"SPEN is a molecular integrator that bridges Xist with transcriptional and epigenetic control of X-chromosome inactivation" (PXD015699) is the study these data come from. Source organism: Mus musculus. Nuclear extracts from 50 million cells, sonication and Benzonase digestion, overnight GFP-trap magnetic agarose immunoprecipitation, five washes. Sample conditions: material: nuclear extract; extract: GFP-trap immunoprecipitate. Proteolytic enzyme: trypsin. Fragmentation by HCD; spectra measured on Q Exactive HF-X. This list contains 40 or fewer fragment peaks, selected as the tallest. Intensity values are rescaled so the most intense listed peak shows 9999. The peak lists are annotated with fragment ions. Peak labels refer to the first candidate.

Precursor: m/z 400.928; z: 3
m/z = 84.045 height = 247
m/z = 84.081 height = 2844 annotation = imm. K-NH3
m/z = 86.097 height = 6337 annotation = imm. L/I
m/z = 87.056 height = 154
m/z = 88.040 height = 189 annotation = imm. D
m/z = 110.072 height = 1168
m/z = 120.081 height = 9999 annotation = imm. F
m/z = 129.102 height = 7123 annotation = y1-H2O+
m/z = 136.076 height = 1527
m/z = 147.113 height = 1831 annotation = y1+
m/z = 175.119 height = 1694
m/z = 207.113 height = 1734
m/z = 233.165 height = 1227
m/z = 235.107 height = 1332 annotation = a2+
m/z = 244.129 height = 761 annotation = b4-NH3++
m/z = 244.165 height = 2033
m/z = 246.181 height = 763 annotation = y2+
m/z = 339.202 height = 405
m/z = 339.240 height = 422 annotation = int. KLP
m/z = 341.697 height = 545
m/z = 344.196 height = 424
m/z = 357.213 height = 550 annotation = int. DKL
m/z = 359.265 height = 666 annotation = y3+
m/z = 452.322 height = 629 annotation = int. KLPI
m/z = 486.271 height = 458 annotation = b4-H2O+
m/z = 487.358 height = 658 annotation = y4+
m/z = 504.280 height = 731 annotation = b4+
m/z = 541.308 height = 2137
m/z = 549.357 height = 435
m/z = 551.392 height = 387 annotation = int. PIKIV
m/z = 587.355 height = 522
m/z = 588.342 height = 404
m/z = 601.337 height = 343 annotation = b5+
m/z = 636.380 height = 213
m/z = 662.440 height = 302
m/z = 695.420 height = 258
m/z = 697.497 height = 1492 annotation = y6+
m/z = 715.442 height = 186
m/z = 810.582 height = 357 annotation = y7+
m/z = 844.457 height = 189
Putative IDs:
1. FDKLPIKIVK - near certain
Theoretical neutral mass: 1199.7642 Da | Explained intensity: 71% | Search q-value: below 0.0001 | Protein: AT-rich interactive domain-containing protein 1B (Arid1b, E9Q4N7) | Residues: 1841-1850 | Neutral mass: 1199.762 Da | Order not fixed by the main ion series: F1-K3